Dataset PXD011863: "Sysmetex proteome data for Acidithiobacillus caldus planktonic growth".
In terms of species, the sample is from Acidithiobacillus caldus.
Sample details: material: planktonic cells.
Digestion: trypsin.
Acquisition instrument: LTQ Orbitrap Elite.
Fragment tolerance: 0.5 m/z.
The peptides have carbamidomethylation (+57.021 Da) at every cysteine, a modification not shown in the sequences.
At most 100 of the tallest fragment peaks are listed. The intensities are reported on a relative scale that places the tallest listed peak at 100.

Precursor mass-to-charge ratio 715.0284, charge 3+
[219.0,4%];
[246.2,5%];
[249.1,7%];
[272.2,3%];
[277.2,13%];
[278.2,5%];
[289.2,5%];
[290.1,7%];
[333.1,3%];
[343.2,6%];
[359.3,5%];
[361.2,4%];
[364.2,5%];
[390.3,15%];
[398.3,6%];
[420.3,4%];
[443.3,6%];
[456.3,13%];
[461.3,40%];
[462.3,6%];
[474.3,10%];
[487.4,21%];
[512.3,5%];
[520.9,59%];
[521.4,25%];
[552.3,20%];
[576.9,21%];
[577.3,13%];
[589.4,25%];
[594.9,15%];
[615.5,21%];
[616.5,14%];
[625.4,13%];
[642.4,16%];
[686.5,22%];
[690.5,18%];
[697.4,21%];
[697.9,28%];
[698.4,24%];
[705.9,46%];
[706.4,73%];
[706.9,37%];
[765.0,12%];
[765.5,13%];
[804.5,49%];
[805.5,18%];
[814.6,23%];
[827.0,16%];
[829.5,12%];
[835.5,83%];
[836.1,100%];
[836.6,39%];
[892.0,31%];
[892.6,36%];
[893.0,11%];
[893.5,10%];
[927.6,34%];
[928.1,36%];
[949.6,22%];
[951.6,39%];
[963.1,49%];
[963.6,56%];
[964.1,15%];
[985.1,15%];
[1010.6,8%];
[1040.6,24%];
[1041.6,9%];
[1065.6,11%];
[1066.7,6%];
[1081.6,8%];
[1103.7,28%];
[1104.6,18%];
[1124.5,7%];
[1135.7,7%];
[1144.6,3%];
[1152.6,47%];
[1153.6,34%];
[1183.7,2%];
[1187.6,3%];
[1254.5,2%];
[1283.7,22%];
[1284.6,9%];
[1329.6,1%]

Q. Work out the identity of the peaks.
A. 246.2 y2+, 359.3 y3+, 487.4 y4+, 615.5 y5+, 686.5 y6+, 814.6 y7+, 1040.6 y9+, 520.9 y9++, 1187.6 y10+, 835.5 y15++, 892.0 y16++, 927.6 y17++, 963.1 y18++, 219.0 b2+, 290.1 b3+, 361.2 b4+, 474.3 b5+, 1103.7 b11+, 552.3 b11++, 1329.6 b13+, 765.0 b15++, 949.6 b18++, 985.1 b19++, 272.2 b3-H2O+, 343.2 b4-H2O+, 456.3 b5-H2O+, 1183.7 b12-NH3+, 1041.6 y9+ isotope, 1104.6 b11+ isotope

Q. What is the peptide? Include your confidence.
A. SMAALGRGPDFPEQAQQLAR (99%)

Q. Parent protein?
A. Carboxysome shell carbonic anhydrase (BAE27_10685, A0A1E7YL72), residues 93 to 112 (not unique: other genes encoding it, 1).

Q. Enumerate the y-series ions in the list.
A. y2, y3, y4, y5, y6, y7, y9, y10, y15, y16, y17 and y18.

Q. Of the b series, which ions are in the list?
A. b2, b3, b4, b5, b11, b13, b15, b18 and b19.